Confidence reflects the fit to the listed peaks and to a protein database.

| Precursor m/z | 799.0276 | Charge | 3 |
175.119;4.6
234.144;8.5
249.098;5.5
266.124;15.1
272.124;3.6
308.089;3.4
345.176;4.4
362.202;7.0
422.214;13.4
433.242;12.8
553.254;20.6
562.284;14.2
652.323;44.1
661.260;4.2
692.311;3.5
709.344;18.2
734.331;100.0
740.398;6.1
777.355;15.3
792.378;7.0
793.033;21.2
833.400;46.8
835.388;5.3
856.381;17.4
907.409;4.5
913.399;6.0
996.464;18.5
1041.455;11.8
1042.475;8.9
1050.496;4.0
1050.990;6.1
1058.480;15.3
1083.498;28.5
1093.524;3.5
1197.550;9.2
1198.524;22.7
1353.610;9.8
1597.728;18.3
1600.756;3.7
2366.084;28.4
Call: HQGVMVGM[Oxidation]GQK[Formyl]DSYVGDEAQSK (prob. 90%)
Mods: oxidation on M8 and formylation on K11
Theoretical neutral mass: 2394.0580 Da
Explained intensity: 73%
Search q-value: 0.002
Residues the ladder does not order: H1-Q2, G3-V4, G16-D17, S21-K22
Fragment assignments:
ion	m/z
y2	234.144
y3	362.202
y4	433.242
y5	562.284
y7	734.331
y8	833.400
y9	996.464
y10	1083.498
y11	1198.524
b2	266.124
b4	422.214
b5	553.254
b6	652.323
b7	709.344
b8	856.381
b9	913.399
b10	1041.455
b11	1197.550
y3-NH3	345.176
b2-NH3	249.098
b7-NH3	692.311
b8-CH4SO	792.378
int(K[Formyl]D)	272.124

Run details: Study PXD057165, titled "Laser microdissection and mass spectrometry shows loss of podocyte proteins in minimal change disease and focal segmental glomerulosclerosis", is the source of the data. Origin (species): Homo sapiens. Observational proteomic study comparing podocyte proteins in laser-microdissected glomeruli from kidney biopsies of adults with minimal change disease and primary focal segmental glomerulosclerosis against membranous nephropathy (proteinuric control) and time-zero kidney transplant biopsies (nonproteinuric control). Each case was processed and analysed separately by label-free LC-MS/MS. The sample: material: kidney glomeruli (laser-microdissected, FFPE biopsy); clinical group: primary focal segmental glomerulosclerosis. Digested with trypsin. Data acquired on Q Exactive.